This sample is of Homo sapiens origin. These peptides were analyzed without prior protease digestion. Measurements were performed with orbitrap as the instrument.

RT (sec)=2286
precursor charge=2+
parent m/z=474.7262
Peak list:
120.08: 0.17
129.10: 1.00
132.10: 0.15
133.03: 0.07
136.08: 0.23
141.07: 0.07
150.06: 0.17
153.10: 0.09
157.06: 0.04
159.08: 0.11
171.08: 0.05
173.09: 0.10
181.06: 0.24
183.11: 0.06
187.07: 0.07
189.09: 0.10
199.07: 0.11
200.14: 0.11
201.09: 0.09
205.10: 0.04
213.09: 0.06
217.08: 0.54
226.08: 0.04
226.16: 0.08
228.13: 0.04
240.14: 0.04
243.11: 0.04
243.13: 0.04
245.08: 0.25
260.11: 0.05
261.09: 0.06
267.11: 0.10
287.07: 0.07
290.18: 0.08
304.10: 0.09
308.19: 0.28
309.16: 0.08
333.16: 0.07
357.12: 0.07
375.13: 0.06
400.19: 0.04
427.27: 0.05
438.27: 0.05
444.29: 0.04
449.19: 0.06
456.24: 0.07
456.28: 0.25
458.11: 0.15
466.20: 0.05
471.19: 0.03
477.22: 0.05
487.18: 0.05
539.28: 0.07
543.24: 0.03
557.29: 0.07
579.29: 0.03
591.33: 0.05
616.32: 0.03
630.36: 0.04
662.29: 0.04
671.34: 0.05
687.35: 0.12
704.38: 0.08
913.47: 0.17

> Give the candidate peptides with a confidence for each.
DEAKLNQM
Match confidence: 95%
Competing matches: none

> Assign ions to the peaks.
150.06 y1, 217.08 a2, 245.08 b2, 260.11 y2-H2O, 261.09 y2-NH3, 375.13 y3-NH3, 427.27 internal AKLN, 539.28 b5-H2O, 557.29 b5, 616.32 y5-NH3, 671.34 b6, 687.35 y6-NH3, 704.38 y6

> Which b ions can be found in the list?
b2, b5 and b6.

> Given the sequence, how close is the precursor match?
The m/z should be 474.7264 in theory, so the error is -0.4 ppm.

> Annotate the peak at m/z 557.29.
m/z 557.29 corresponds to b5, i.e. the first 5 residues (DEAKL), charge 1+.